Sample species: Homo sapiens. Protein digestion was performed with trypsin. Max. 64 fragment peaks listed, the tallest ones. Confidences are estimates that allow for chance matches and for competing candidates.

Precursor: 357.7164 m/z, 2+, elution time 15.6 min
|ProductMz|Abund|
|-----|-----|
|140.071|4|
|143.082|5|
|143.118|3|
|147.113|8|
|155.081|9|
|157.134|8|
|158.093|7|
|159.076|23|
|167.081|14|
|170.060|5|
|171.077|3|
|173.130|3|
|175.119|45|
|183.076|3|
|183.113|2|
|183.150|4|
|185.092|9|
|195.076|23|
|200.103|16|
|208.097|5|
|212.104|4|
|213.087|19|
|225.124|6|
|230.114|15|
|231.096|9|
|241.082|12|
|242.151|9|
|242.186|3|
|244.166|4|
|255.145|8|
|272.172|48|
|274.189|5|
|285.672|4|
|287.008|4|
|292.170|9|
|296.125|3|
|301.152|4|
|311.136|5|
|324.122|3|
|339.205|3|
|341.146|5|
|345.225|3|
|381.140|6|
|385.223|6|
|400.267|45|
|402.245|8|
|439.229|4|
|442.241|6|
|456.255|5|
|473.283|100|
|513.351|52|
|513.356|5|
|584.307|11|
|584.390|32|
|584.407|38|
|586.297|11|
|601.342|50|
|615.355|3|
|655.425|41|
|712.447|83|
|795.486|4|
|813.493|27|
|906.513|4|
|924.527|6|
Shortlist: {"GALGAAVR": "very low, 20%", "VAAGAAVR": "very low, 20%", "AALNAVR": "very low, 15%"}
More than one sequence is compatible with the scan.
Precursor neutral mass: 713.418 Da
Peak labels (best match):
mz,ion
175.119,y1+
274.189,y2+
345.225,y3+
473.283,y5+
242.151,b3+
158.093,y1-NH3+
456.255,y5-NH3+
Probably co-isolated: EETGAALKPR [z=3] - y2+ 272.172, y3+ 400.267, y4+ 513.351, y5+ 584.390, y6+ 655.425, y7+ 712.447, y8+ 813.493